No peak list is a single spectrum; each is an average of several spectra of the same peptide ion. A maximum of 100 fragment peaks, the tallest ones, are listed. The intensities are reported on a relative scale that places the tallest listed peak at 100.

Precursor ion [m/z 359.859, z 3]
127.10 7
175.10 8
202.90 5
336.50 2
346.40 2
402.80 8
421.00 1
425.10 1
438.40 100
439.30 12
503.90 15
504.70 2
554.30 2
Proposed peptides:
  AMAIHEHIR (high)
Theoretical neutral mass: 1076.5549 Da
Matched intensity: 81%
Bonds covered: 6 of 8
Organism: Escherichia coli
Order not fixed by the main ion series: H7-R9
What each peak is: b2 = 202.90, y5++ = 346.40, y6++ = 402.80, y3 = 425.10, y7++ = 438.40, y8++ = 503.90, y4 = 554.30

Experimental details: Material from Escherichia coli was analysed. The method of fragmentation was CID. Fragment masses are of low resolution, good to about 0.5 m/z.